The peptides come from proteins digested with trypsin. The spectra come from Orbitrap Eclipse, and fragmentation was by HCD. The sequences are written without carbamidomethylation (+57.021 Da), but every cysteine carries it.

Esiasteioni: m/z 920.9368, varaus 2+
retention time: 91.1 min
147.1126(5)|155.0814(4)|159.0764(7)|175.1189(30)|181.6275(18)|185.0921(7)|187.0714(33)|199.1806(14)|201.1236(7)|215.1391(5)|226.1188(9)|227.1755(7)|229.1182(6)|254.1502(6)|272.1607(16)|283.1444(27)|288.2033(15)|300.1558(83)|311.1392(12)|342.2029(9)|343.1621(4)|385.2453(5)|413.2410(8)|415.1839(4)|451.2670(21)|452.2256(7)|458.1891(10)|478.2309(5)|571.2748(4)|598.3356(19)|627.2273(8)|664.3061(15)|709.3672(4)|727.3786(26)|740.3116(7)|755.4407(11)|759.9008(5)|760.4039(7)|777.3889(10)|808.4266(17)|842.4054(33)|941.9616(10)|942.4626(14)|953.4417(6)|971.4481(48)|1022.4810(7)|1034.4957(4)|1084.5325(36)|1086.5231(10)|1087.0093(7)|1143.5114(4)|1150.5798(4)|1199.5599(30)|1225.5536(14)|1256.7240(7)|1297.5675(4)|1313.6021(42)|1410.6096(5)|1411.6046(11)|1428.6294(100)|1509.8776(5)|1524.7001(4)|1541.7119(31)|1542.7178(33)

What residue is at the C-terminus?
It is arginine (R).

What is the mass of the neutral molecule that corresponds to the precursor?
1839.859 Da [(m/z − 1.00728) × 2].

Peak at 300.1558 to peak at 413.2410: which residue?
Observed 113.0852, residue mass 113.0841, matched to leucine or isoleucine (L/I).

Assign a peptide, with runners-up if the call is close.
GEIIDNDLEDEFYLR
How sure: 0.99

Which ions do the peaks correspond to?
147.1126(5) ?|155.0814(4) ?|159.0764(7) a2|175.1189(30) y1|181.6275(18) ?|185.0921(7) ?|187.0714(33) b2|199.1806(14) internal II-CO|201.1236(7) internal ID-CO|215.1391(5) ?|226.1188(9) ?|227.1755(7) internal II|229.1182(6) internal ID|254.1502(6) ?|272.1607(16) a3|283.1444(27) internal FY-CO|288.2033(15) y2|300.1558(83) b3|311.1392(12) internal FY|342.2029(9) internal IID|343.1621(4) internal IDN|385.2453(5) a4|413.2410(8) b4|415.1839(4) ?|451.2670(21) y3|452.2256(7) ?|458.1891(10) internal IDND|478.2309(5) ?|571.2748(4) ?|598.3356(19) y4|627.2273(8) ?|664.3061(15) ?|709.3672(4) y5-H2O|727.3786(26) y5|740.3116(7) b7-NH3|755.4407(11) ?|759.9008(5) ?|760.4039(7) ?|777.3889(10) ?|808.4266(17) ?|842.4054(33) y6|941.9616(10) ?|942.4626(14) ?|953.4417(6) y7-H2O|971.4481(48) y7|1022.4810(7) ?|1034.4957(4) ?|1084.5325(36) y8|1086.5231(10) ?|1087.0093(7) ?|1143.5114(4) ?|1150.5798(4) ?|1199.5599(30) y9|1225.5536(14) ?|1256.7240(7) ?|1297.5675(4) ?|1313.6021(42) y10|1410.6096(5) y11-H2O|1411.6046(11) y11-NH3|1428.6294(100) y11|1509.8776(5) ?|1524.7001(4) y12-NH3|1541.7119(31) y12|1542.7178(33) y12 isotope

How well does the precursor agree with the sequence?
The mass error is +3.5 ppm, as the calculated m/z is 920.9336.

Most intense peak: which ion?
m/z 1428.6294 corresponds to y11, i.e. the last 11 residues (DNDLEDEFYLR), charge 1+.